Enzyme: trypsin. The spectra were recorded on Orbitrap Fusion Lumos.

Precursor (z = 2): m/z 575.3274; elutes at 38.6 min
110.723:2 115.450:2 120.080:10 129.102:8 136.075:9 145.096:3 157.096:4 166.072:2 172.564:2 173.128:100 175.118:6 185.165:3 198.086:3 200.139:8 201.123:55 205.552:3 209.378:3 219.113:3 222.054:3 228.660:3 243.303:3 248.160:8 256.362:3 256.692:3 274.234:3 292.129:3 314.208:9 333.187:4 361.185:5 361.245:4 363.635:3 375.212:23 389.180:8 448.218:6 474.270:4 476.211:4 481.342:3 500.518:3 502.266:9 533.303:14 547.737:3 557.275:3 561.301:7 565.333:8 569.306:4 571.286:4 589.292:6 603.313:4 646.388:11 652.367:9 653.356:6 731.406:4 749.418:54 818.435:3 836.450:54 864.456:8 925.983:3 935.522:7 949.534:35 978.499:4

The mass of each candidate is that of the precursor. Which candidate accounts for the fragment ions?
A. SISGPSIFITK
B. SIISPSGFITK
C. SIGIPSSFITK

Best fit: B

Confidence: high, 99%
Assignments:
m/z 248.160: y2
m/z 361.245: y3
m/z 565.333: y5
m/z 652.367: y6
m/z 749.418: y7
m/z 375.212: y7^2+
m/z 836.450: y8
m/z 949.534: y9
m/z 201.123: b2
m/z 314.208: b3
m/z 129.102: y1-H2O
m/z 731.406: y7-H2O
m/z 818.435: y8-H2O
m/z 173.128: a2
m/z 292.129: internal SGF
m/z 389.180: internal PSGF
m/z 502.266: internal PSGFI
m/z 603.313: internal PSGFIT
m/z 120.080: immonium F